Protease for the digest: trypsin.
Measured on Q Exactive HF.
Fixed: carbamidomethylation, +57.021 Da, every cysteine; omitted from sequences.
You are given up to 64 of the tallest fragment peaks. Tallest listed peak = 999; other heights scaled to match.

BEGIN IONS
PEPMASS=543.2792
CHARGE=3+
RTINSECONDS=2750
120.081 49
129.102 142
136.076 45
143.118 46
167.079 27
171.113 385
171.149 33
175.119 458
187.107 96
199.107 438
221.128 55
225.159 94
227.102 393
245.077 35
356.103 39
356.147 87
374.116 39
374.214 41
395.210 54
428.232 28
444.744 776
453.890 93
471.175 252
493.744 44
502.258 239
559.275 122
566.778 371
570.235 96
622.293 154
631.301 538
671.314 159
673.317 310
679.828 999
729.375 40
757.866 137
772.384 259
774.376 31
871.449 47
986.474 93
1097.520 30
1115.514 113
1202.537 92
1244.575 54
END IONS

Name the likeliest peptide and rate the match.
LGVPEEDVVNMNRR [99%]

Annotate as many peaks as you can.
175.119: y1, 395.210: y6²⁺, 444.744: y7²⁺, 502.258: y8²⁺, 566.778: y9²⁺, 631.301: y10²⁺, 679.828: y11²⁺, 757.866: y13²⁺, 171.113: b2, 428.232: y3-NH3, 559.275: y4-NH3, 673.317: y5-NH3, 772.384: y6-NH3, 871.449: y7-NH3, 986.474: y8-NH3, 493.744: y8-NH3²⁺, 1244.575: y10-NH3, 622.293: y10-H2O²⁺, 671.314: y11-NH3²⁺, 143.118: a2, 199.107: internal PE-CO, 227.102: internal PE, 245.077: internal ED, 356.147: internal PEE, 374.116: internal EED, 471.175: internal PEED, 570.235: internal PEEDV